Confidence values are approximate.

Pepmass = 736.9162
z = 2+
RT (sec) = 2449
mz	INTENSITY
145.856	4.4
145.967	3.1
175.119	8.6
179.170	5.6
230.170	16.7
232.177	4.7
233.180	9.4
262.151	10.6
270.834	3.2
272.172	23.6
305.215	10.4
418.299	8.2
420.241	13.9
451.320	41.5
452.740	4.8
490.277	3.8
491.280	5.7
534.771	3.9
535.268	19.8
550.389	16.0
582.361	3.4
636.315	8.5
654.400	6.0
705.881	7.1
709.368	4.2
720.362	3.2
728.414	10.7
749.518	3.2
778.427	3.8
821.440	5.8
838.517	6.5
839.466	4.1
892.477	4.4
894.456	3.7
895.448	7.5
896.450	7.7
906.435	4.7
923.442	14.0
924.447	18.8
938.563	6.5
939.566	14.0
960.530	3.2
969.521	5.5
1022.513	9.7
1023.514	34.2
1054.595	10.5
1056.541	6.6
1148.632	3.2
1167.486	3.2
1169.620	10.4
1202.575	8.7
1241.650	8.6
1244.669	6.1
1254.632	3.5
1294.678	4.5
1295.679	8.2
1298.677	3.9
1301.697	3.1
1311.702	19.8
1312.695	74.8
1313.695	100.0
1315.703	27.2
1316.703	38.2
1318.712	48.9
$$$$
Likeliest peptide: (+304.21)-DDTTWVK(+304.21) (0.90)
PTMs: a TMTpro tag on the N-terminus and a TMTpro tag on K7 | Chemical formula: C54[13C]14H107N11[15N]4O20 | Theoretical neutral mass: 1471.8168 Da | Cleavages seen: 5 of 6 | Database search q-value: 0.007 | Source protein: Microtubule-actin cross-linking factor 1, isoforms 6/7 (Macf1, Q69ZZ9) | Position in protein: 2651-2657 | Order not fixed by the main ion series: T4-W5
Annotation:
y1: 451.320
y2: 550.389
y5: 938.563
b1: 420.241
b2: 535.268
b3: 636.315
b5: 923.442
b6: 1022.513
a5: 895.448
intact tag: 305.215
a5 isotope: 896.450

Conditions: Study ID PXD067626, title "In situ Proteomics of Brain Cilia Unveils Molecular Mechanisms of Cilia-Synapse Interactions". The biological source of the sample is Mus musculus. Sample conditions: extract: streptavidin-enriched biotinylated proteins; fraction: fraction 5. The protease used was trypsin. Note that fragmentation was by HCD.